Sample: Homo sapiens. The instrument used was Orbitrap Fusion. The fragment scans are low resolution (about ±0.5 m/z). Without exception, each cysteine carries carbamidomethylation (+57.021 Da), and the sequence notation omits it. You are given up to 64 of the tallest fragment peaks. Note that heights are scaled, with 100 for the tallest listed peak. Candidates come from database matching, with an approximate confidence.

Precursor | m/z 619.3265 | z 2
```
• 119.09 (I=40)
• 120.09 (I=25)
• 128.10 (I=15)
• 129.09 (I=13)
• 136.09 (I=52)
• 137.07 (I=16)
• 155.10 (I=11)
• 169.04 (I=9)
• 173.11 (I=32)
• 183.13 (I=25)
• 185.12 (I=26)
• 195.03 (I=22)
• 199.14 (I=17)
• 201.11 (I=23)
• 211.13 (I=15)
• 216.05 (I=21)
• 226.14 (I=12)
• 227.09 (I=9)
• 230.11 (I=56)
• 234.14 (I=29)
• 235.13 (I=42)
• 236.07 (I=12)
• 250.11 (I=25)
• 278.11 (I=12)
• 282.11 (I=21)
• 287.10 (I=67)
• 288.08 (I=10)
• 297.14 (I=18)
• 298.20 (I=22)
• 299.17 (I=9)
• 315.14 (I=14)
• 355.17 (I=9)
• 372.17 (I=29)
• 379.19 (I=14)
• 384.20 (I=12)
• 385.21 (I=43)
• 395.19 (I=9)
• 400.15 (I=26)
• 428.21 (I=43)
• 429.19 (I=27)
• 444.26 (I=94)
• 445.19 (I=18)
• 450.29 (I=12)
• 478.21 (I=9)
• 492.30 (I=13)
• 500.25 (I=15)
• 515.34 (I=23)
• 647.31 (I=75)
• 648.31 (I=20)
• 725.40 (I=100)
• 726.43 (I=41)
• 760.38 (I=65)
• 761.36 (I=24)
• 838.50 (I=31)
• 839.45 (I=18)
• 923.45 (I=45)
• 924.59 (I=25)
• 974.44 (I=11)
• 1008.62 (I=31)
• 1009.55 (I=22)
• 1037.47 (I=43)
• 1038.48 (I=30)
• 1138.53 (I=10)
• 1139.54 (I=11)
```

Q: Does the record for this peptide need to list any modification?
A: Yes. Modification(s): a heavy SILAC label on R10.

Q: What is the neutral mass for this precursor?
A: In daltons, 1236.638, from (m/z − 1.00728) × 2.

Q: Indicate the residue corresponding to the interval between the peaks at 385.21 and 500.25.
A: It works out to 115.04, which fits aspartate (D) (residue mass 115.03).

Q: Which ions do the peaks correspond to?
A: 185.12 -> y1 +R(+10), 298.20 -> y2 +L, 385.21 -> y3 +S, 500.25 -> y4 +D, 647.31 -> y5 +F, 760.38 -> y6 +I, 923.45 -> y7 +Y, 1037.47 -> y8 +N, 1138.53 -> y9 +T, 201.11 -> b2 +VT, 315.14 -> b3 +N, 478.21 -> b4 +Y, 183.13 -> b2-H2O, 297.14 -> b3-H2O, 173.11 -> a2, 287.10 -> a3, 450.29 -> a4, 120.09 -> F immonium, 136.09 -> Y immonium, 648.31 -> y5 13C, 761.36 -> y6 13C, 924.59 -> y7 13C, 1038.48 -> y8 13C

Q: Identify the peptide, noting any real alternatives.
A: VTNYIFDSLR(+10)
Confidence: 0.99
Could also be: none found

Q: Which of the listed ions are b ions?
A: b2, b3 and b4.